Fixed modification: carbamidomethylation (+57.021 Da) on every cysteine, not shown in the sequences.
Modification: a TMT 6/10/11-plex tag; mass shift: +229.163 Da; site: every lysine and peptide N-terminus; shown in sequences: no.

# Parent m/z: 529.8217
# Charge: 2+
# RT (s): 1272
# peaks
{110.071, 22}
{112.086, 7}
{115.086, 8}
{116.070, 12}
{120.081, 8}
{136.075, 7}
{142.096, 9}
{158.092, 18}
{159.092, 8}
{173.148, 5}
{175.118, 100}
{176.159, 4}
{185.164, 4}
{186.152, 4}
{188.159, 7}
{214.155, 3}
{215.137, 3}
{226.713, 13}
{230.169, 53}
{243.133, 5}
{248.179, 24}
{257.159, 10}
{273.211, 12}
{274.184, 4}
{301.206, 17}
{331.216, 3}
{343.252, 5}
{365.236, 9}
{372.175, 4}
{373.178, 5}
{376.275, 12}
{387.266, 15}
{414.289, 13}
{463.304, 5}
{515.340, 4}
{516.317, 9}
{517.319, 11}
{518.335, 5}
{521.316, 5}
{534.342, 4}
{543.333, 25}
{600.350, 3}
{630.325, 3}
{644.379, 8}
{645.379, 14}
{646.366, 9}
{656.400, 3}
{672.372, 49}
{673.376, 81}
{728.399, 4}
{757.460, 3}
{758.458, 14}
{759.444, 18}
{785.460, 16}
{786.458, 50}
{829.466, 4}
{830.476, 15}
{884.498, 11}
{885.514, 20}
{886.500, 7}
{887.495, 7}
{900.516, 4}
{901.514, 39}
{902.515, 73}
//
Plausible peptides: {"AIEELVR": "50%", "ALEEIVR": "50%"}
The I/L forms fit the peaks equally well.
Identified fragments (best match): y1 175.12 | y2 274.18 | y3 387.27 | y4 516.32 | y6 758.46 | b1 301.21 | b2 414.29 | b3 543.33 | b4 672.37 | b5 785.46 | b6 884.50 | y1-17 158.09 | y2-17 257.16 | a1 273.21 | a3 515.34 | a4 644.38 | a5 757.46 | prec-17^2 521.32 | int IEE 372.18 | R-17 immonium 112.09 | intact tag 230.17

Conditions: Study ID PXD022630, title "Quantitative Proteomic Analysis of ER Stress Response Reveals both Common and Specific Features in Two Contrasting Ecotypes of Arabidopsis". Sample: Arabidopsis thaliana. The sample: material: whole seedlings. enzyme=trypsin. Note that the data were acquired on Q Exactive with HCD fragmentation.